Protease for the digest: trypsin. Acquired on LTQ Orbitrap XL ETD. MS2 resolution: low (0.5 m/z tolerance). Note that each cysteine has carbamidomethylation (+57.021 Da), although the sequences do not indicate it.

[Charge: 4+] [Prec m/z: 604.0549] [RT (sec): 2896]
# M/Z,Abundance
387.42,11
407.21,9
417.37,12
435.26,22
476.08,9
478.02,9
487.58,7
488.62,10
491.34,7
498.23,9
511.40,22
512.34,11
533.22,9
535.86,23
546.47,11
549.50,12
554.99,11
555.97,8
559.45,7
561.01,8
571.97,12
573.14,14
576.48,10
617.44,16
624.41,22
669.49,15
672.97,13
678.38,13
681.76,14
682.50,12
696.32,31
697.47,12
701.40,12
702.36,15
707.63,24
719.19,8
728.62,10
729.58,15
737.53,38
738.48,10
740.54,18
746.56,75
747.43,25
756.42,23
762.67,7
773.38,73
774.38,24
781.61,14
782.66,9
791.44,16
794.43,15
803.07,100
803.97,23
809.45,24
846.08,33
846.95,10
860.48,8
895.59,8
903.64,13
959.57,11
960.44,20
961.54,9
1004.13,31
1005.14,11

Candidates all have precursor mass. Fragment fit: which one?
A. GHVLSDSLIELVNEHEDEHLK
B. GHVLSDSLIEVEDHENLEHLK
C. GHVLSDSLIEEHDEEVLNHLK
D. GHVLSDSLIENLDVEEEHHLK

C

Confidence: near certain
Peak labels: 407.21 [b4] | 491.34 [y8^2] | 511.40 [y4] | 617.44 [y10^2] | 624.41 [y5] | 678.38 [b7-18] | 696.32 [b7] | 697.47 [b7+i] | 737.53 [y12-18^2] | 746.56 [y12^2] | 781.61 [b14^2] | 791.44 [b8-18] | 803.07 [y13^2] | 809.45 [b8] | 846.08 [b15^2] | 895.59 [b16^2] | 960.44 [y16^2] | 1004.13 [y17^2]